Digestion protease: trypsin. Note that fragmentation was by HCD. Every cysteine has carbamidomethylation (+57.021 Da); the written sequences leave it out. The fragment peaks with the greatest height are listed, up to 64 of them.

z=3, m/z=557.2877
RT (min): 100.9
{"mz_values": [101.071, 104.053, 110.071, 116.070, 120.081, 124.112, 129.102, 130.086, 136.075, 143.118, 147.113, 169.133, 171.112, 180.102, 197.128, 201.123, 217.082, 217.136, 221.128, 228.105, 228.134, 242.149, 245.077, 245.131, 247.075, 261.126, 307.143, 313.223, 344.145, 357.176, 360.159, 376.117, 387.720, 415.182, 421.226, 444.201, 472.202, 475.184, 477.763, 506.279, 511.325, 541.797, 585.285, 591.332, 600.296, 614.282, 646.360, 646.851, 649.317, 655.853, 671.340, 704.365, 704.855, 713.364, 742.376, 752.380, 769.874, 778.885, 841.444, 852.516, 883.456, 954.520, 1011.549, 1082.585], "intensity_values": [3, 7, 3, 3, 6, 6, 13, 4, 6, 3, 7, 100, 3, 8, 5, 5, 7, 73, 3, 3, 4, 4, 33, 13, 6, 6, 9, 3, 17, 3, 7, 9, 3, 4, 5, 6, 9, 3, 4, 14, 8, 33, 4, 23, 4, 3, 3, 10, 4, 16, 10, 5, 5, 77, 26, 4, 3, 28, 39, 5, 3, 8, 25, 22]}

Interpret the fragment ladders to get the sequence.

Precursor record: m/z 557.2877 | charge 3+ | neutral mass 1668.841 Da.

y ladder (C-terminus first), start = water + proton (19.018):
y1 147.113: +128.095 = K
y2 307.143: +160.030 = C(+57.02)
y3 444.201: +137.058 = H
y4 600.296: +156.095 = R
y5 671.340: +71.044 = A
y6 742.376: +71.036 = A
y7 841.444: +99.068 = V
y8 954.520: +113.076 = L/I
y9 1011.549: +57.029 = G
y10 1082.585: +71.036 = A
Going from the last y ion to the whole peptide (MH+): 587.26 = a gap, left open

From the N-terminus, the b series, with one proton (1.007) as its origin:
b2 245.131: +244.124 = a gap that fits F + P, or L/I + M (order open)
b3 360.159: +115.028 = D

Given the precursor mass, the b ion at 360.159 and the y ion at 1082.585 break bonds that are 228.11 apart: a gap that fits D + L/I, or E + V, or M + P (order open)

What the steps support is [244.124 Da]D[228.11 Da]AGLVAARHCK; they leave the rest open. I and L are not distinguished.

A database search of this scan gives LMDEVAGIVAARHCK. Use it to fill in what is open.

The gap of 244.124 is LM, calculated 244.125.
The gap of 228.11 is EV, calculated 228.111.
The peptide's calculated mass is 1668.844 Da.

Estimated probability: 99%
Ions assigned:
ion	m/z
y13++	713.36
a2	217.14
y7	841.44
internal DE	245.08
y10++	541.80
y14++	778.89
y6	742.38
y9	1011.55
y11++	591.33
y10	1082.59
internal DEV	344.15
y12++	655.85
y9++	506.28
b2	245.13
y1-H2O	129.10
y5	671.34
y12-H2O++	646.85
internal MDE	376.12
y2	307.14
y8	954.52
b3	360.16
imm. M	104.05
y1	147.11
internal DE-CO	217.08
internal MD	247.08
y3	444.20
y7++	421.23
y13-NH3++	704.86
y13-H2O++	704.37
y8++	477.76
internal DEVA	415.18
internal VAG	228.13
internal AGI	242.15
y1-NH3	130.09
y4	600.30
internal VA	171.11
internal VA-CO	143.12
internal MDEV	475.18
y14-H2O++	769.87
internal EVAG	357.18
imm. H	110.07